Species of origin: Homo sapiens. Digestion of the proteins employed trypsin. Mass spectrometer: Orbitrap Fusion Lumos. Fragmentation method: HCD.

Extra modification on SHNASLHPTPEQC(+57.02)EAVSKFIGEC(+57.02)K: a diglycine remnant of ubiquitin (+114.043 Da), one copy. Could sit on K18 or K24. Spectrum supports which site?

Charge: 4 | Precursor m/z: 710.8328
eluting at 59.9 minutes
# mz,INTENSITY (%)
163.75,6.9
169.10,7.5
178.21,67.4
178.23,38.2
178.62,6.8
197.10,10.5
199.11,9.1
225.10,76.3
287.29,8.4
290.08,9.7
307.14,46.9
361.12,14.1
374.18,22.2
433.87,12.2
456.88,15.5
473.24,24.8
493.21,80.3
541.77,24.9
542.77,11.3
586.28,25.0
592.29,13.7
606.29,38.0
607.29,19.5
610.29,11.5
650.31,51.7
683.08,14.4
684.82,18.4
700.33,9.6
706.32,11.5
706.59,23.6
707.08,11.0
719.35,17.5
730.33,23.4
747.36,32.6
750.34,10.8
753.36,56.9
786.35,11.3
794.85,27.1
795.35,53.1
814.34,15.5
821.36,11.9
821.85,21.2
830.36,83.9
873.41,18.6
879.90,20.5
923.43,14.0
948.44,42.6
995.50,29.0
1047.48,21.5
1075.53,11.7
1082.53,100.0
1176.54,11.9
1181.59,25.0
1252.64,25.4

Site assignment: K18 (SHNASLHPTPEQC(+57.02)EAVSK(+114.04)FIGEC(+57.02)K). Compatible with y2 at 307.14, y4 at 493.21 and y6 at 753.36: K18. Not compatible: K24.

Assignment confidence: very strong
Ion assignments: {"197.10": "a2", "199.11": "internal PT", "225.10": "b2", "290.08": "internal C(+57.02)E", "307.14": "y2", "361.12": "internal C(+57.02)EA", "374.18": "b7 2+", "433.87": "b12 3+", "473.24": "b9 2+", "493.21": "y4", "541.77": "y8 2+", "586.28": "b11 2+", "592.29": "b6-H2O", "606.29": "y5", "610.29": "b6", "650.31": "b12 2+", "706.59": "p-NH3 4+", "730.33": "b13 2+", "747.36": "b7", "753.36": "y6", "794.85": "b14 2+", "821.36": "b15-H2O 2+", "821.85": "b15-NH3 2+", "830.36": "b15 2+", "879.90": "b16 2+", "948.44": "y15 2+", "995.50": "y7", "1047.48": "y17 2+", "1082.53": "y8", "1181.59": "y9", "1252.64": "y10"}